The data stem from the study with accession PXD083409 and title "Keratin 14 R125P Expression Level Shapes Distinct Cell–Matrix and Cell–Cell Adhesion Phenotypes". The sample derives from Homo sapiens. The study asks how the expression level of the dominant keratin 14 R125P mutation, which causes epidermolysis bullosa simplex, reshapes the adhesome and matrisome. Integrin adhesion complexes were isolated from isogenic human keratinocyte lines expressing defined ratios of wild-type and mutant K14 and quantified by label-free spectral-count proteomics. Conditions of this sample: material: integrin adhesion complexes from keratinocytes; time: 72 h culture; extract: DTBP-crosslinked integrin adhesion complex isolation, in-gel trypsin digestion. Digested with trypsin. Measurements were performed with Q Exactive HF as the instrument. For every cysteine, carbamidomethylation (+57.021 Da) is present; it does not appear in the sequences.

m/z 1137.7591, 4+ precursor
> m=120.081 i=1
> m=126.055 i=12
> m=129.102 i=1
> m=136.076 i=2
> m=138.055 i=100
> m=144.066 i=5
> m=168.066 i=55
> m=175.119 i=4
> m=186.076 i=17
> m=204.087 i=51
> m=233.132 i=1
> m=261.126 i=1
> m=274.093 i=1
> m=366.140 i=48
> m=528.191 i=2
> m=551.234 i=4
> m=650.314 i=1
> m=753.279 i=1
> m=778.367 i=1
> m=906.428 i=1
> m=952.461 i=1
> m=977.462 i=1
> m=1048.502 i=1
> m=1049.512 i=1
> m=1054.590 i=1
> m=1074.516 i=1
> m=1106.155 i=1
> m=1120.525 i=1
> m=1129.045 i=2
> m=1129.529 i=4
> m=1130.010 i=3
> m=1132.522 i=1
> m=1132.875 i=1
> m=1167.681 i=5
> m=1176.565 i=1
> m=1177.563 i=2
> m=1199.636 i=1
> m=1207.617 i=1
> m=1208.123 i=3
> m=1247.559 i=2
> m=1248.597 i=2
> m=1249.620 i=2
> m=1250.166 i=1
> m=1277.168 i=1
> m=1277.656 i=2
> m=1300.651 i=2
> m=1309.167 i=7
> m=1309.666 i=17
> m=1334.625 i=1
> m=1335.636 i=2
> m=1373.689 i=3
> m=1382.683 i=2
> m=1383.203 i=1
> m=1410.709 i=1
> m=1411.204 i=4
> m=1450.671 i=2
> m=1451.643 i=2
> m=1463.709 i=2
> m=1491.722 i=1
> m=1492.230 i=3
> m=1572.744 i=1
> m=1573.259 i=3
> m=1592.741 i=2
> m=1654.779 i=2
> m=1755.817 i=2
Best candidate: KIESINQQLLPLGNISDNM(ox)DR, glycosylated (about 2134 Da of glycan, composition uncertain)
Chance of being right: 0.90
Precursor neutral mass: 4547.007 Da
Explained peaks: oxonium HexNAc fragment at 138.055; oxonium HexNAc fragment at 144.066; oxonium HexNAc-2H2O at 168.066; y1 at 175.119; oxonium HexNAc-H2O at 186.076; oxonium HexNAc at 204.087; oxonium HexHexNAc at 366.140; oxonium Hex2HexNAc at 528.191; y4 at 551.234; y6 at 753.279; b9 at 1054.590; y10-H2O at 1132.522; b10 at 1167.681; Y0++ at 1207.617; Y0++ isotope at 1208.123; y11 at 1247.559; Y1++ at 1309.167; Y1++ isotope at 1309.666; Y2++ at 1410.709; Y2++ isotope at 1411.204; Y3++ at 1491.722; Y3++ isotope at 1492.230; Y4++ at 1572.744; Y4++ isotope at 1573.259